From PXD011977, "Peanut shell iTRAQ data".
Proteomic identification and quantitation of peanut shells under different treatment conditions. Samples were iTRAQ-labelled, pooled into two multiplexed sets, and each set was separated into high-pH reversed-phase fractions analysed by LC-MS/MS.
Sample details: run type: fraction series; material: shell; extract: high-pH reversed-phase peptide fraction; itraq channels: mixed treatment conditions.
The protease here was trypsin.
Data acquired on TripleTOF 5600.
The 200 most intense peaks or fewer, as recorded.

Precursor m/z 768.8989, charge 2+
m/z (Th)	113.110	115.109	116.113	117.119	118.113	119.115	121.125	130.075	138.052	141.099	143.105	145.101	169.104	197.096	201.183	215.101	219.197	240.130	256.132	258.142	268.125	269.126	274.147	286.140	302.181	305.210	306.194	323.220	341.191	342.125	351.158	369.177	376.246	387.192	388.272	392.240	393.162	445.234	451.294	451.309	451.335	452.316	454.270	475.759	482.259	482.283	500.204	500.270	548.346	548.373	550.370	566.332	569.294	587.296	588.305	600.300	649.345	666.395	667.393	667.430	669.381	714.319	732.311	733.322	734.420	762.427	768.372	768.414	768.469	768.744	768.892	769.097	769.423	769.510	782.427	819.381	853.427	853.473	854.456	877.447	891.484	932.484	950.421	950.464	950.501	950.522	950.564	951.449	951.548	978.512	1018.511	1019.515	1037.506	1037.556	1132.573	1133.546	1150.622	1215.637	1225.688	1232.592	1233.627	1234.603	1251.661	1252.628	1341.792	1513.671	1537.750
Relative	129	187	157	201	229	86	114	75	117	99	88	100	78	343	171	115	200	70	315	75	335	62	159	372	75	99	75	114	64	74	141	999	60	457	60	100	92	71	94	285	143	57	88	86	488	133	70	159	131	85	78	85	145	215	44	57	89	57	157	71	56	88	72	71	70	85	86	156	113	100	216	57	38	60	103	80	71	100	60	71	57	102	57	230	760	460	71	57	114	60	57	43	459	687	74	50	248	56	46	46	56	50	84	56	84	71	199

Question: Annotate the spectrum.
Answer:
113.110 reporter ion
115.109 reporter ion
116.113 reporter ion
117.119 reporter ion
118.113 reporter ion
119.115 reporter ion
197.096 b_2-18
215.101 b_2
258.142 a_3
268.125 b_3-18
269.126 b_3-18 iso1
286.140 b_3
305.210 whole tag
369.177 b_4-18
387.192 b_4
451.309 y_1
452.316 y_1 iso1
475.759 y_6^2+
482.259 b_5-18
500.270 b_5
569.294 b_6-18
587.296 b_6
667.393 y_3
782.427 y_4
853.473 y_5
932.484 y_6-18
950.501 y_6
1037.556 y_7
1150.622 y_8
1251.661 y_9

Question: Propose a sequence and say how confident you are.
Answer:
- [+42.0106]-ATATLSPADTDK[+304.2054] | 99%